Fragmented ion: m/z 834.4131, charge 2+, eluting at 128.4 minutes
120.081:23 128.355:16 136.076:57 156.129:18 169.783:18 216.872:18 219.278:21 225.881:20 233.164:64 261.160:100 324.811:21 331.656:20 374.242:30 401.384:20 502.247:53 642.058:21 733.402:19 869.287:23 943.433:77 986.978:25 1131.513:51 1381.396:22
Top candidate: LFLYSTPTGGEPEEK
Confidence in the match: strong
Modified residues: none | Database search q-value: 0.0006 | Protein match: Pullulanase (LOC112290645, A0A2K1JMC4) | Protein positions: 347-361 | Measured neutral mass: 1666.812 Da
Assignments:
120.081 → imm(F)
136.076 → imm(Y)
233.164 → a2
261.160 → b2
374.242 → b3
502.247 → y4
943.433 → y9
1131.513 → y11

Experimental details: The sample material stems from Physcomitrium patens. Sample details: material: protonema; treatment: low light; mixed genotypes: wild type background (plastid roGFP2 sensor line) and gr1 knockout. The proteins underwent trypsin digestion. Acquisition details: instrument Q Exactive, fragmentation HCD.